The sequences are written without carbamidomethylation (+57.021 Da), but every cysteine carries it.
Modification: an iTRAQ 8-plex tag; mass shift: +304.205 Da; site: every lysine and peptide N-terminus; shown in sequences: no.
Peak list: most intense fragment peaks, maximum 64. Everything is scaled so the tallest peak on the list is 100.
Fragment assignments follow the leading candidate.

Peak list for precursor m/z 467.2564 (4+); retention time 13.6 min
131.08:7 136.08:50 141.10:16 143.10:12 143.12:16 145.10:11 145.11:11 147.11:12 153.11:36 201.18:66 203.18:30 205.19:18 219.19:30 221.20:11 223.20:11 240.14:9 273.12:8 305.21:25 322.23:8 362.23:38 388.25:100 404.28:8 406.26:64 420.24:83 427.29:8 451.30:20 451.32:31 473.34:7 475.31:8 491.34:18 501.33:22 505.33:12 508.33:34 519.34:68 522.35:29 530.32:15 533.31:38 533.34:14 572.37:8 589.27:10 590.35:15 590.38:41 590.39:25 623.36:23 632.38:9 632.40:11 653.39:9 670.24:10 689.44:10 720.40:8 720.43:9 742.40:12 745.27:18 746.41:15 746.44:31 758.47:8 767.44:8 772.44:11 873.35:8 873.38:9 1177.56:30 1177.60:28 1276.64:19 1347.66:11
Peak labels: 519.34 [b2+]; 406.26 [b1+]; 136.08 [immonium Y]; 590.38 [b3+]; 508.33 [y2+]; 451.32 [y1+]; 1177.60 [y8+]; 305.21 [tag ion]; 501.33 [b2-H2O+]; 1276.64 [y9+]; 491.34 [a2+]; 742.40 [y4+]; 1347.66 [y10+]; 689.44 [b4+]; 589.27 [y8++]; 572.37 [b3-H2O+]; 758.47 [b5-H2O+]
Best hit: TLAVSANYPDGK, carrying a sodium ion in place of a proton (+21.982 Da) at an undetermined site - 90%
Protein: Legume lectin domain-containing protein (Ahy_A09g041451, A0A445BCT0)
Position in protein: 204-215
Neutral mass: 1864.996 Da

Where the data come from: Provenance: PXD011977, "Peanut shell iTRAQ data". The sample material stems from Arachis hypogaea. Experimental condition: run type: fraction series; material: shell; extract: high-pH reversed-phase peptide fraction; itraq channels: mixed treatment conditions. The proteins were cleaved with trypsin. The mass spectrometer used for acquisition was TripleTOF 5600.